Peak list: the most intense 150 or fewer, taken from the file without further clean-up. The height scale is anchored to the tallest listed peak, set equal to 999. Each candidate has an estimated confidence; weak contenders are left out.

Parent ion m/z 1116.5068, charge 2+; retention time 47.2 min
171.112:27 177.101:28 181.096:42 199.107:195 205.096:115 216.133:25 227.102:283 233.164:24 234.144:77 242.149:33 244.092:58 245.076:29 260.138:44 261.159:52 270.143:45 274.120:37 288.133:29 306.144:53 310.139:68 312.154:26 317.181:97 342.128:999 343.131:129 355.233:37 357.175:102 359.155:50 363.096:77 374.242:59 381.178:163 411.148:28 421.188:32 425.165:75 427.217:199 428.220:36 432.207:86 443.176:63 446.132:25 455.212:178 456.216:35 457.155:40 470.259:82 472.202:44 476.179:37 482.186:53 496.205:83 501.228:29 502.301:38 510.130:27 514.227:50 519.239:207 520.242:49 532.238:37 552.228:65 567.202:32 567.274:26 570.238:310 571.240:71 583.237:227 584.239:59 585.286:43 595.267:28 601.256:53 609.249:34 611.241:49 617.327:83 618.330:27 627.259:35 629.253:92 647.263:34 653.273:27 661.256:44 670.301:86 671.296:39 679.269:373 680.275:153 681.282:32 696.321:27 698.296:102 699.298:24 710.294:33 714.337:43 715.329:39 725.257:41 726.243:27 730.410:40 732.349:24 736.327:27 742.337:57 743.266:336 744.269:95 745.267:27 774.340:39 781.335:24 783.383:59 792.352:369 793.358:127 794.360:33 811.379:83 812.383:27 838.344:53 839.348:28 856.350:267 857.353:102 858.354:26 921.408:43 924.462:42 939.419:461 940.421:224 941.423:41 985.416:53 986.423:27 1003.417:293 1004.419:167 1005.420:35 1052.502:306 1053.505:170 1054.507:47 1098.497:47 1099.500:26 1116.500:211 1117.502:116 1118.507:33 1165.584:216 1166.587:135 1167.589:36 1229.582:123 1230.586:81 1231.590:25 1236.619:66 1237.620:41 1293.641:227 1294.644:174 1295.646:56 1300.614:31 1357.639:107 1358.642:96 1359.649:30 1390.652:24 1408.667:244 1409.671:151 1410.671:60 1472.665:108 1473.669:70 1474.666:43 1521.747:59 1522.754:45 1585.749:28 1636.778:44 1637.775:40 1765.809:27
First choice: FGTPEDIDGALLFLC[Carbamidomethyl]SDM[Oxidation]SK 0.99
Modifications: carbamidomethylation on C15 and oxidation on M18; Chemical formula: C97H150N22O34S2; Calculated monoisotopic mass: 2231.0126 Da; Intensity explained: 72%; Protein: Short-chain dehydrogenase/reductase SDR (Fjoh_4190, A5FC70); Taxon: Flavobacterium johnsoniae; Neutral mass: 2230.999 Da; Residues the ladder does not order: F1-G2, P4-E5, A10-F13, S19-K20
Peaks accounted for:
  342.128 int. PED
  939.419 y8-CH4SO
  679.269 y6-CH4SO
  792.352 y7-CH4SO
  743.266 y6
  570.238 int. PEDID
  1052.502 y9-CH4SO
  856.350 y7
  1408.667 y13-CH4SO
  1293.641 y12-CH4SO
  583.237 y5
  940.421 y8-CH4SO M+1
  1165.584 y10-CH4SO
  1116.500 precursor++
  519.239 y5-CH4SO
  455.212 int. PEDI
  1294.644 y12-CH4SO M+1
  1053.505 y9-CH4SO M+1
  381.178 y3
  680.275 y6-CH4SO M+1
  1409.671 y13-CH4SO M+1
  1166.587 y10-CH4SO M+1
  343.131 int. PED M+1
  793.358 y7-CH4SO M+1
  205.096 b2
  1472.665 y13
  1357.639 y12
  857.353 y7 M+1
  357.175 int. IDGA
  317.181 y3-CH4SO
  1358.642 y12 M+1
  744.269 y6 M+1
  629.253 b6-H2O
  432.207 y4-CH4SO
  496.205 y4
  234.144 y2
  363.096 int. C[Carbamidomethyl]SD
  571.240 int. PEDID M+1
  1473.669 y13 M+1
  1236.619 y11-CH4SO
  443.176 int. TPED
  1410.671 y13-CH4SO M+2
  1521.747 y14-CH4SO
  584.239 y5 M+1
  374.242 int. LLF
  244.092 int. DGA
  742.337 b7-H2O
  1295.646 y12-CH4SO M+2
  838.344 y7-H2O
  306.144 b3
  985.416 b10-H2O
  514.227 b5-H2O
  520.242 y5-CH4SO M+1
  1098.497 b11-H2O
  1054.507 y9-CH4SO M+2
  1522.754 y14-CH4SO M+1
  1636.778 y15-CH4SO
  1474.666 y13 M+2
  1237.620 y11-CH4SO M+1
  941.423 y8-CH4SO M+2
  725.257 y6-H2O
  1637.775 y15-CH4SO M+1
  476.179 int. LC[Carbamidomethyl]SD
  355.233 int. GALL
  532.238 b5
  1167.589 y10-CH4SO M+2
  456.216 int. PEDI M+1
  627.259 int. PEDIDG
  647.263 b6
  794.360 y7-CH4SO M+2
  242.149 int. GAL
  421.188 int. FLC[Carbamidomethyl]
  681.282 y6-CH4SO M+2
  1300.614 y11
  1359.649 y12 M+2
  288.133 b3-H2O
  177.101 a2
  1585.749 y14
  839.348 y7-H2O M+1
  510.130 int. C[Carbamidomethyl]SDM[Oxidation]
  726.243 y6-NH3
  986.423 b10-H2O M+1
  745.267 y6 M+2
  1099.500 b11-H2O M+1
  858.354 y7 M+2
  216.133 y2-H2O

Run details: The sample was prepared from Flavobacterium johnsoniae UW101. Sample details: strain: UW101; material: soluble fraction; extract: SDS-PAGE gel bands, trypsin digest. The peptides result from digestion with trypsin. Instrument: Orbitrap Fusion Lumos.